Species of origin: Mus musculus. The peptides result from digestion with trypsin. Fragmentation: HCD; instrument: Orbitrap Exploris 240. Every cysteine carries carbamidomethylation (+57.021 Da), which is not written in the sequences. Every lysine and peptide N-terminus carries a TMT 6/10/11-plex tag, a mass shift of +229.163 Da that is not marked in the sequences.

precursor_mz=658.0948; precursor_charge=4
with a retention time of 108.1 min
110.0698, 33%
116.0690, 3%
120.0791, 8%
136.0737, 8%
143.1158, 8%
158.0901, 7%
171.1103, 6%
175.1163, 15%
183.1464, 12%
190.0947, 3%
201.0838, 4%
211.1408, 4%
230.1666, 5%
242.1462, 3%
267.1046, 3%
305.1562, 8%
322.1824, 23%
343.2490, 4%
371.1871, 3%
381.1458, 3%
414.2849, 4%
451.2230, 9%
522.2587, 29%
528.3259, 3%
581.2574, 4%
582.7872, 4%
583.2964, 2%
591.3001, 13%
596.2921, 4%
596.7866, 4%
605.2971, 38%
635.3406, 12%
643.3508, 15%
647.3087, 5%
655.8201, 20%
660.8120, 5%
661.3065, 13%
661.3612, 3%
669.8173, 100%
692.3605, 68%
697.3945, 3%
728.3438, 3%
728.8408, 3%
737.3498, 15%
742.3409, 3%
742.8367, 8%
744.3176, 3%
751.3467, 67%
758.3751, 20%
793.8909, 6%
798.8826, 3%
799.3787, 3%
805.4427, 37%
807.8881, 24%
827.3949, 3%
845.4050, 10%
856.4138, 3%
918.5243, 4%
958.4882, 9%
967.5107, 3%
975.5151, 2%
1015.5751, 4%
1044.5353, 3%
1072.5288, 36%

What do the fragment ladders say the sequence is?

Neutral mass 2628.350 Da (precursor m/z 658.0948, 4+).

y ions in order from the C-terminus, measured from water plus a proton (19.018):
y1 175.1163: +156.0985 = R
y2 322.1824: +147.0661 = F
y3 451.2230: +129.0406 = E
y4 522.2587: +71.0357 = A
y5 635.3406: +113.0819 = L/I
y6 692.3605: +57.0199 = G
y7 805.4427: +113.0822 = L/I
y8 918.5243: +113.0816 = L/I
y9 1015.5751: +97.0508 = P
Step from the last y ion to MH+: 1613.78 = residues left unassigned

b ladder from the N-terminus, baseline proton = 1.007:
b1 343.2490: +342.2417 = L/I with the terminal +229.16
b2 414.2849: +71.0359 = A
b3 528.3259: +114.0410 = N
b4 643.3508: +115.0249 = D
b5 758.3751: +115.0243 = maybe D
b6 845.4050: +87.0299 = S
b7 958.4882: +113.0832 = L/I
b8 1072.5288: +114.0406 = N

Given the precursor mass, the b ion at 1072.5288 and the y ion at 1015.5751 break bonds that are 542.26 apart: residues left unassigned

What the steps support is LAND<115.0243>SLN<542.26>PLLGLAEFR; they leave the rest open. I and L are not distinguished.

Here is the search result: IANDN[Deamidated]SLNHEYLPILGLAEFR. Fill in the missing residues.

115.0243 Da is N[Deamidated], whose residues add up to 115.027.
542.26 Da is HEYL, whose residues add up to 542.249.
Total: 2628.375 Da calculated, 2628.350 Da from the precursor.

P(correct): 99%
Ions assigned: b10²⁺ 669.8173, y6 692.3605, b11²⁺ 751.3467, b9²⁺ 605.2971, y7 805.4427, b8 1072.5288, H immonium 110.0698, y4 522.2587, b12²⁺ 807.8881, y2 322.1824, b5 758.3751, b4 643.3508, y1 175.1163, b10-NH3²⁺ 661.3065, internal LP-CO 183.1464, y5 635.3406, b6 845.4050, b7 958.4882, y3 451.2230, y2-NH3 305.1562, b11-NH3²⁺ 742.8367, F immonium 120.0791, Y immonium 136.0737, internal LG-CO 143.1158, y1-NH3 158.0901, internal LG 171.1103, cleaved tag 230.1666, b10-H2O²⁺ 660.8120, b1 343.2490, y8 918.5243, internal LP 211.1408, b9-H2O²⁺ 596.2921, b9-NH3²⁺ 596.7866, b2 414.2849, y9 1015.5751, internal AE 201.0838, b11-H2O²⁺ 742.3409, internal GLA 242.1462, b12-NH3²⁺ 799.3787, a8 1044.5353, internal GLAE 371.1871, b6-H2O 827.3949, internal NHE 381.1458, b3 528.3259, internal HE 267.1046, b13²⁺ 856.4138, b12-H2O²⁺ 798.8826